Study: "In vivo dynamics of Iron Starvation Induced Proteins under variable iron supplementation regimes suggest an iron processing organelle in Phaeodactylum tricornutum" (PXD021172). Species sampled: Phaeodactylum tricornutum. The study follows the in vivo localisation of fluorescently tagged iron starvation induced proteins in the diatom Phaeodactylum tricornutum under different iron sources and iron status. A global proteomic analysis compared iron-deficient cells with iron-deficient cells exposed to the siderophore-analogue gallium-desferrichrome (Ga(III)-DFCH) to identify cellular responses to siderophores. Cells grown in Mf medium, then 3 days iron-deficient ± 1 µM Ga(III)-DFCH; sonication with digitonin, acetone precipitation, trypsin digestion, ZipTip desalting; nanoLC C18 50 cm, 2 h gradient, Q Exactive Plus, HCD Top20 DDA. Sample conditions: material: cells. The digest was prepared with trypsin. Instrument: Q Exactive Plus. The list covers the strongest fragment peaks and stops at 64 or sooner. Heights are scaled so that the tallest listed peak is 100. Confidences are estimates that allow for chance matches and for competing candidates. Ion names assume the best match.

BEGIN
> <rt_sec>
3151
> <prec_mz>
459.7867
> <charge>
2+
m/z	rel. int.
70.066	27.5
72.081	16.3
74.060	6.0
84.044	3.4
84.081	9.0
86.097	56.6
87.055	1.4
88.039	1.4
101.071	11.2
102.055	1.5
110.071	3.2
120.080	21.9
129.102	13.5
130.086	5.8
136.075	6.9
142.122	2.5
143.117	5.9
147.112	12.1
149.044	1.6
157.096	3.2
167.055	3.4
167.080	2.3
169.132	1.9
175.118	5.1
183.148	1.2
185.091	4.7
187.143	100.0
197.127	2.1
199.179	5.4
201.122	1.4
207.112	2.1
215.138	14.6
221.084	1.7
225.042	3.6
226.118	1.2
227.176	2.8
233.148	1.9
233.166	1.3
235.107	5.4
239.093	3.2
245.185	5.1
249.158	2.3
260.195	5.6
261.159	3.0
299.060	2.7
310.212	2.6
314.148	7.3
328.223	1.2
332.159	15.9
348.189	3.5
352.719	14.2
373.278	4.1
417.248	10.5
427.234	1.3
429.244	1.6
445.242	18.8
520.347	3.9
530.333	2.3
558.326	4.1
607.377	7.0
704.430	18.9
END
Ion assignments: [(70.066, "immonium P"), (74.060, "a1"), (84.081, "immonium K-NH3"), (86.097, "immonium L/I"), (120.080, "immonium F"), (129.102, "y1-H2O"), (130.086, "y1-NH3"), (147.112, "y1"), (157.096, "internal PS-CO"), (167.080, "internal PS-H2O"), (185.091, "internal PS"), (187.143, "a2"), (197.127, "b2-H2O"), (199.179, "internal LI-CO"), (207.112, "internal SF-CO"), (215.138, "b2"), (227.176, "internal LI"), (235.107, "internal SF"), (260.195, "y2"), (261.159, "internal FL"), (314.148, "internal PSF-H2O"), (332.159, "internal PSF"), (348.189, "internal SFL"), (352.719, "y6++"), (373.278, "y3"), (445.242, "internal LPSF"), (520.347, "y4"), (558.326, "internal PSFLI"), (607.377, "y5"), (704.430, "y6")]
Likeliest peptide: TLPSFLIK
Estimated probability: 0.99
Chemical formula: C45H75N9O11
Calculated monoisotopic mass: 917.5586 Da
Explained intensity: 78%
Bonds covered: 6 of 7
Organism: Phaeodactylum tricornutum
Precursor neutral mass: 917.559 Da